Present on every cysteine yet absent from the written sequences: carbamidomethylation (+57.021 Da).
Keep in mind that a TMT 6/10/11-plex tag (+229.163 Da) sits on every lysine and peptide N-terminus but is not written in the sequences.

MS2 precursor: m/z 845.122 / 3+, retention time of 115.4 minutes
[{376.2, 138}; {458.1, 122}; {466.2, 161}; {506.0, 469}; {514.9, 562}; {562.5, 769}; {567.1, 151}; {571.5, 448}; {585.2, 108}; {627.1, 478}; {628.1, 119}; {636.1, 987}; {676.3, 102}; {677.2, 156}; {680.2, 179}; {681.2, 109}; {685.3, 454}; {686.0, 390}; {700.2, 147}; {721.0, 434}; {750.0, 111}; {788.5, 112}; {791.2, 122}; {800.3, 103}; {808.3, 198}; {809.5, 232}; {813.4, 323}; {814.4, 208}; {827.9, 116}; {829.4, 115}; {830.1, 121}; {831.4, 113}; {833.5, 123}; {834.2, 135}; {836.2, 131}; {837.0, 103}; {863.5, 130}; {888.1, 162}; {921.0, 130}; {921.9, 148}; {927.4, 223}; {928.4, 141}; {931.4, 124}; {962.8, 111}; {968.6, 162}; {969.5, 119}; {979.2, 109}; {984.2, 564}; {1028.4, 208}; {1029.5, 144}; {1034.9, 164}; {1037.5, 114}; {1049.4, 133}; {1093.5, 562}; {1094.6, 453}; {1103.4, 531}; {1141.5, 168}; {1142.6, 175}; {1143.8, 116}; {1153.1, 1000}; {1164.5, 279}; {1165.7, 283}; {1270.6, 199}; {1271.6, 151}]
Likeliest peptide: NLQDINTLEVAGDIQLTHVQT[Dehydrated]
Reliability: likely, 80%
Alternatives: NLQDINTLEVAGDIQLT[Dehydrated]HVQT [long shot, 5%]
These differ only in where the modification sits.
From protein: Galectin-9 (Lgals9, O08573)
Fragment matches, assuming the first: [(466.2, "y_4"), (567.1, "y_5"), (680.2, "y_6"), (808.3, "y_7"), (1093.5, "y_10"), (1164.5, "y_11"), (585.2, "b_3"), (700.2, "b_4"), (813.4, "b_5"), (1028.4, "b_7"), (1141.5, "b_8"), (1270.6, "b_9"), (685.3, "b_10++"), (721.0, "b_11++"), (863.5, "b_14++"), (984.2, "b_16++"), (1103.4, "b_18++"), (1153.1, "b_19++"), (676.3, "b_10-H2O++"), (927.4, "b_6 or b_15++"), (814.4, "b_5 13C"), (1029.5, "b_7 13C"), (1094.6, "y_10 13C"), (1271.6, "b_9 13C")]

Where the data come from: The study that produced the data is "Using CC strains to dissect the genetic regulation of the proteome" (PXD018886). Sample organism: Mus musculus. Sample details: material: liver; strain: Collaborative Cross inbred strains (mixed); mixed: 10 Collaborative Cross mice of both sexes plus pooled reference channel. The protease used was trypsin. Acquisition details: instrument Orbitrap Fusion Lumos, fragmentation CID. Fragment masses are of low resolution, good to about 0.5 m/z.